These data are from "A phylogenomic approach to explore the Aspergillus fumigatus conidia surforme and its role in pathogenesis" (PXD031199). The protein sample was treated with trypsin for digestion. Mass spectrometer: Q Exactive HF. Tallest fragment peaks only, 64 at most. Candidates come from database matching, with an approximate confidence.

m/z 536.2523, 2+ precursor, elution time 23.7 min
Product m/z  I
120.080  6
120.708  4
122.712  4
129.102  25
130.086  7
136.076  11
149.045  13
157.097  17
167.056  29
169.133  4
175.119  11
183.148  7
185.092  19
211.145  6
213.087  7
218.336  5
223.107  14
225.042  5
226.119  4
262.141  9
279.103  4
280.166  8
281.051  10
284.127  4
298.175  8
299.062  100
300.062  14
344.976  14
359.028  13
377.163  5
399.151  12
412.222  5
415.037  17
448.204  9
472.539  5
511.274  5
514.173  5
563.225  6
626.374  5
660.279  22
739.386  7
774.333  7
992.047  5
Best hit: SPLNPDADDK - 99%
Molecular formula: C44H70N12O19; Calculated monoisotopic mass: 1070.4880 Da; Precursor mass error: +1.9 ppm; Cleavages seen: 7 of 9; Precursor neutral mass: 1070.490 Da
Explained peaks: y2 +DK at 262.141, y3 +D at 377.163, y4 +A at 448.204, y5 +D at 563.225, y6 +P at 660.279, y7 +N at 774.333, b2 +SP at 185.092, b3 +L at 298.175, b4 +N at 412.222, y1-H2O at 129.102, y1-NH3 at 130.086, b3-H2O at 280.166, a2 at 157.097, internal PDAD at 399.151